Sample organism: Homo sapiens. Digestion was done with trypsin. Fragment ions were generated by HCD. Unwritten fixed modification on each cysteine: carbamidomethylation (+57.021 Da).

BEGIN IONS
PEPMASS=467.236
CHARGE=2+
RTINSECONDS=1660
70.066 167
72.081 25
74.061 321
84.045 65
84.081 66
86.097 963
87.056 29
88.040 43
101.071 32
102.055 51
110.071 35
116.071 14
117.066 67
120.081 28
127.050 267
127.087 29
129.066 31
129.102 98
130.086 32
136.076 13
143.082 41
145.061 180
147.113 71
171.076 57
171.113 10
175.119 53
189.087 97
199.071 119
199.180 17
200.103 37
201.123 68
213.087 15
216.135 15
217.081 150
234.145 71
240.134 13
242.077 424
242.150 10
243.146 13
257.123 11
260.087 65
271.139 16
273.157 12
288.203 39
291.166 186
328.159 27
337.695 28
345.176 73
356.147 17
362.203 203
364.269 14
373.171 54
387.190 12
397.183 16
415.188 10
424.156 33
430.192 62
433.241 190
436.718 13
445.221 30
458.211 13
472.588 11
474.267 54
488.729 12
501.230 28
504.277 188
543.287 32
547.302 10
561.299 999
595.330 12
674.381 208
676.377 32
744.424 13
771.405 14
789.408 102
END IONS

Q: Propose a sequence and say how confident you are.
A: (+43.01)-TDLGAAAGSK [0.99]

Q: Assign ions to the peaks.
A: 147.11: y(1); 234.15: y(2); 291.17: y(3); 362.20: y(4); 433.24: y(5); 504.28: y(6); 561.30: y(7); 674.38: y(8); 337.70: y(8)²⁺; 789.41: y(9); 145.06: b(1); 260.09: b(2); 373.17: b(3); 430.19: b(4); 501.23: b(5); 129.10: y(1)-H2O; 130.09: y(1)-NH3; 216.14: y(2)-H2O; 273.16: y(3)-H2O; 543.29: y(7)-H2O; 771.41: y(9)-H2O; 242.08: b(2)-H2O; 117.07: a(1); 345.18: a(3); 101.07: internal-GA-CO; 129.07: internal-GA; 143.08: internal-AA; 171.11: internal-LG; 200.10: internal-GAA; 242.15: internal-LGA; 271.14: internal-GAAA; 74.06: Imm-T; 84.08: Imm-K-NH3; 86.10: Imm-L/I; 88.04: Imm-D

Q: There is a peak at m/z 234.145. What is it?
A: The peak at m/z 234.145 is the ion y(2), which here means the last 2 residues (SK), charge 1+.

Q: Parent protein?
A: H/ACA ribonucleoprotein complex subunit 2 (NHP2, Q9NX24), residues 112 to 121.

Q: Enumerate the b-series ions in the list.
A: b1, b2, b3, b4 and b5.

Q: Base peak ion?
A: That peak, m/z 561.299, is y(7): the last 7 residues (GAAAGSK), charge 1+.